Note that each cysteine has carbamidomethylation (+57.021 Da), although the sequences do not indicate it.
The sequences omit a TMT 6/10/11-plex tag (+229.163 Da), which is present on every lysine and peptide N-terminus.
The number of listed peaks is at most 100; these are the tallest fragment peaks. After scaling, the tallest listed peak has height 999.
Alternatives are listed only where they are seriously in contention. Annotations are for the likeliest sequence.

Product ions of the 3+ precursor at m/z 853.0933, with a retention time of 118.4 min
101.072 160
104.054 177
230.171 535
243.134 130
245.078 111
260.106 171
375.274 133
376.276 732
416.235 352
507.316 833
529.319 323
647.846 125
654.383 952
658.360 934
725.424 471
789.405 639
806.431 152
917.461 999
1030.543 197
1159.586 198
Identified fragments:
- 101.072: immonium Q
- 104.054: immonium M
- 230.171: whole tag
- 243.134: int(LE)
- 245.078: int(DE)
- 260.106: int(MQ)
- 376.276: y1
- 416.235: b2
- 507.316: y2
- 529.319: b3
- 654.383: y3
- 658.360: b4
- 725.424: y4
- 789.405: b5
- 917.461: b6
- 1030.543: b7
- 1159.586: b8
Leading candidate: ADLEMQIEGMQDELAFMK
Match probability: 0.99
Molecular formula: C105[13C]8H183N23[15N]2O35S3
Mass error: -3.9 ppm
Cleavages seen: 11 of 17
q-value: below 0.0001
Species: Danio rerio
Neutral mass: 2556.258 Da
Residues whose order the peaks leave open: A1-D2, G9-L14

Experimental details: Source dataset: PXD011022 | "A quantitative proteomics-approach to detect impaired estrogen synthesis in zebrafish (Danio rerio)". Derived from Danio rerio. Experimental condition: material: testis; time: 21 days exposure. Proteins were digested with trypsin. Spectrometer: Q Exactive.